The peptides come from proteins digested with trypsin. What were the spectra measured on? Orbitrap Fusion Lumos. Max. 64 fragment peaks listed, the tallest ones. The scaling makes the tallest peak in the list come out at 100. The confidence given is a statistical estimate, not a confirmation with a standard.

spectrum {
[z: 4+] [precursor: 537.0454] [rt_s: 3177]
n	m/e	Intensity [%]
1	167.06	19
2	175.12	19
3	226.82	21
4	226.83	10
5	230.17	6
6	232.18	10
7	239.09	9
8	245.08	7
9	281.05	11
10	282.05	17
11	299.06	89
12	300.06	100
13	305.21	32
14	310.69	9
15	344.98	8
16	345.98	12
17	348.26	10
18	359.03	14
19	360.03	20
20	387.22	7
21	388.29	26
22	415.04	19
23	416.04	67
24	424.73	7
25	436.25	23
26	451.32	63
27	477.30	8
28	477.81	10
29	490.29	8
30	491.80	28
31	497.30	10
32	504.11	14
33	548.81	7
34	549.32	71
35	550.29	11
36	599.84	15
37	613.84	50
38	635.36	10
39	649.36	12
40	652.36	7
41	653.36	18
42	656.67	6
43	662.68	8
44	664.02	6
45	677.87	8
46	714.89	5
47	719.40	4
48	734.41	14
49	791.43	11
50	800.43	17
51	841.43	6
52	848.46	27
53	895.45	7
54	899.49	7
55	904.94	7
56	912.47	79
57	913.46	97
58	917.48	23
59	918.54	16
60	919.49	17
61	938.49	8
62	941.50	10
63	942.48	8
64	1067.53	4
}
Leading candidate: (tmtpro)-MNK(tmtpro)DEAGGN(-nh3)WK(tmtpro) (more likely than not)
Explained peaks:
549.32 b4^2
451.32 y1
613.84 b5^2
305.21 cleaved tag
491.80 b3^2
848.46 y5
436.25 b1
919.49 y6
734.41 y3
649.36 b6^2
791.43 y4
550.29 b2
310.69 y2-NH3^2
677.87 b7^2
424.73 y5^2